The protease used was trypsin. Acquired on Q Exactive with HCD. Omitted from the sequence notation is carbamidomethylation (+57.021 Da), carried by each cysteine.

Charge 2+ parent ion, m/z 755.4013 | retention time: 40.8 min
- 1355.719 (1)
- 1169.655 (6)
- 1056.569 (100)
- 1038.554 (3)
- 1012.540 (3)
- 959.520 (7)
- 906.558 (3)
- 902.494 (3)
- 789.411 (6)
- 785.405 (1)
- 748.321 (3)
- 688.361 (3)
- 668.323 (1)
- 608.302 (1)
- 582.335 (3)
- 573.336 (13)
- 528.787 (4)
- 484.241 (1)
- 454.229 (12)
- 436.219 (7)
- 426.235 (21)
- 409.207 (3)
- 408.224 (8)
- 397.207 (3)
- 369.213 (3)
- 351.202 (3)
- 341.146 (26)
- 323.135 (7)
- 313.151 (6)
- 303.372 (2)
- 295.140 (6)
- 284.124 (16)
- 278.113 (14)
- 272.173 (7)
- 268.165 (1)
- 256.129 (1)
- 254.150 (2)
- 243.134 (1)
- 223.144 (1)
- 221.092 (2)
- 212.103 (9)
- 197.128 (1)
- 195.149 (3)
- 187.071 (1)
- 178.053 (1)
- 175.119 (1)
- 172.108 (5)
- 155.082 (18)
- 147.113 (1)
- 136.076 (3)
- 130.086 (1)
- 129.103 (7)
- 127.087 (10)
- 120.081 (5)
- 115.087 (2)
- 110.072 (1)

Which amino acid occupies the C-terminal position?
It is arginine (R).

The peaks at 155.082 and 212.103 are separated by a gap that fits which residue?
Gap of 57.021 observed, consistent with residue mass 57.021 for glycine (G).

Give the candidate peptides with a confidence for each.
GPGEIPGLTDTTVPR
How sure: 99%

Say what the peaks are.
127.087 [a2] | 155.082 [b2] | 175.119 [y1] | 187.071 [internal-GE] | 197.128 [internal-VP] | 212.103 [b3] | 243.134 [internal-EI] | 268.165 [internal-IPG] | 272.173 [y2] | 284.124 [internal-PGE] | 313.151 [a4] | 323.135 [b4-H2O] | 341.146 [b4] | 369.213 [internal-PGLT] | 397.207 [internal-PGEI] | 426.235 [a5] | 436.219 [b5-H2O] | 454.229 [b5] | 484.241 [internal-PGLTD] | 528.787 [y10++] | 573.336 [y5] | 608.302 [b7] | 688.361 [y6] | 789.411 [y7] | 902.494 [y8] | 959.520 [y9] | 1038.554 [y10-H2O] | 1056.569 [y10] | 1169.655 [y11] | 1355.719 [y13]

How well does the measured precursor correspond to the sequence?
By calculation the m/z is 755.3990, which means an error of +3.0 ppm.